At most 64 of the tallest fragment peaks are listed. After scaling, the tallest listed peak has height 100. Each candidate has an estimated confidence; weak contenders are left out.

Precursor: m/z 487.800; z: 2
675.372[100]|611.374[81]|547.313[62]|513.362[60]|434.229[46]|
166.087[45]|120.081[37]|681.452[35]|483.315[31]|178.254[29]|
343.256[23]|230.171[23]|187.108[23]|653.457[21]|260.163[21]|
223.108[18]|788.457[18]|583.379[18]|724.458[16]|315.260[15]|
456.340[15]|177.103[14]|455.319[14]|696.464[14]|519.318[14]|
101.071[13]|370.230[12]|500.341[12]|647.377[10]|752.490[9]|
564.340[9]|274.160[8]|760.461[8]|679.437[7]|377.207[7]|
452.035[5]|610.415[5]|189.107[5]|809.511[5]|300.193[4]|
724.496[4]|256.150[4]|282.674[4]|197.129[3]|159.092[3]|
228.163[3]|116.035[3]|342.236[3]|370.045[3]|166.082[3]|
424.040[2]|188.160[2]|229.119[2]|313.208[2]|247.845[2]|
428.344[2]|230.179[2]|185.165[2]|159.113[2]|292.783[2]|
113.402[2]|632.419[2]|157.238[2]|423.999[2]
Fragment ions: immonium F at 120.081, y1 at 166.087, y2 at 223.108, whole tag at 230.171, a1 at 315.260, b1 at 343.256, a2 at 428.344, b2 at 456.340, b3 at 513.362, b4 at 610.415, a5 at 653.457, b5 at 681.452, a6 at 724.496, b6 at 752.490, b7 at 809.511
Candidate sequences:
1. (+229.16)-ILGPAAGF | 99%
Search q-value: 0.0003
Protein: Coenzyme A biosynthesis bifunctional protein CoaBC (coaBC, B8FSC0)
Position in protein: 147-154
Protein's organism: Desulfitobacterium hafniense
Termini: one end was not made by the enzyme
Residues whose order the peaks leave open: none

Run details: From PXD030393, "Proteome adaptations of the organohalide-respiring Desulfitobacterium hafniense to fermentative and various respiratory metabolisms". Source organism: Desulfitobacterium hafniense DCB-2. Conditions of this sample: strain: DCB-2; material: cells; extract: OFF-Gel peptide fraction; fraction: 04. Enzyme: trypsin. Acquisition: HCD on Orbitrap Fusion Lumos.